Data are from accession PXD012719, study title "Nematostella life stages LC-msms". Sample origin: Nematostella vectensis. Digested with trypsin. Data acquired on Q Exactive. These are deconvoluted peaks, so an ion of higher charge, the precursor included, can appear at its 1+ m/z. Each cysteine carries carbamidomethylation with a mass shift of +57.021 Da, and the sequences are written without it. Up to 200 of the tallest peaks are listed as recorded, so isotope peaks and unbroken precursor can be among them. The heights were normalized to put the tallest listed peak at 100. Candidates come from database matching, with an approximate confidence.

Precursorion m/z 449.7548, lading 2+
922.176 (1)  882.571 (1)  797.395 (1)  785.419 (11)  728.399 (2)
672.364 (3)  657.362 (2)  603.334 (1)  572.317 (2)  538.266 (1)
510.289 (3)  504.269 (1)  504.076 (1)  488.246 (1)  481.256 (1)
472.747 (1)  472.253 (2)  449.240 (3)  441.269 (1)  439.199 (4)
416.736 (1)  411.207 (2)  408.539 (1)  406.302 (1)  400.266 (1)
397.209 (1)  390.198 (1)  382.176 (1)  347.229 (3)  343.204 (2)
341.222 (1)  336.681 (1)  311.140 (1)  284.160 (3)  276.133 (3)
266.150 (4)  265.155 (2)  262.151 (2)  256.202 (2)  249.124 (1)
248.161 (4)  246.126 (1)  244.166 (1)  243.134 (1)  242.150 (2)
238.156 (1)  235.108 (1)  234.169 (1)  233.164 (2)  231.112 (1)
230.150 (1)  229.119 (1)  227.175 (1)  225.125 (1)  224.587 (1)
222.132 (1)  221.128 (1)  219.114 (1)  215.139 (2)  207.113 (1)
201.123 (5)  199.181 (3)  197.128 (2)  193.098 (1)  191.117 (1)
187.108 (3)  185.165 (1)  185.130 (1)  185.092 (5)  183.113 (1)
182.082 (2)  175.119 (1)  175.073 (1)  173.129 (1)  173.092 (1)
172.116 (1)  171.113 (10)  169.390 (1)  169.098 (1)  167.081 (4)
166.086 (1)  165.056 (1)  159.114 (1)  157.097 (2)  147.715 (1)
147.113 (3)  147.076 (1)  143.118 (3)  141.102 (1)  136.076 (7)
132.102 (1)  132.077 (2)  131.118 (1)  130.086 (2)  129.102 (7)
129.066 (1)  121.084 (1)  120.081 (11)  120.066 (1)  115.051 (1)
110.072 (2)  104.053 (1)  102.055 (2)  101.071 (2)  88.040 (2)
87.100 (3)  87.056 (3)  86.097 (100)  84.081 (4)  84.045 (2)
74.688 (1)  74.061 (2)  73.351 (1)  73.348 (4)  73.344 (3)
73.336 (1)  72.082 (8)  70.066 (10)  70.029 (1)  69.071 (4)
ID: IGAFYVTK
ID confidence: very high
Chemical formula: C44H67N9O11
Monoisotopic mass: 897.4960 Da
Mass error: -1.1 ppm
Intensity explained: 63%
Bond coverage: 7 of 7
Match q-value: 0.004
Organism: Nematostella vectensis
Observed mass: 897.495 Da
Residues whose order the peaks leave open: none
Interpreted peaks:
147.113 → y1
248.161 → y2
347.229 → y3
510.289 → y4
657.362 → y5
728.399 → y6
785.419 → y7
171.113 → b2
242.150 → b3
129.102 → y1-H2O
130.086 → y1-NH3
230.150 → y2-H2O
143.118 → a2
101.071 → internal-GA-CO
129.066 → internal-GA
173.129 → internal-VT-CO
183.113 → internal-VT-H2O
191.117 → internal-AF-CO
201.123 → internal-VT
219.114 → internal-AF
276.133 → internal-GAF
311.140 → internal-FY
382.176 → internal-AFY
439.199 → internal-GAFY
72.082 → V immonium
74.061 → T immonium
84.081 → K-NH3 immonium
86.097 → L/I immonium
120.081 → F immonium
136.076 → Y immonium
87.100 → L/I immonium iso1
121.084 → F immonium iso1
172.116 → b2 iso1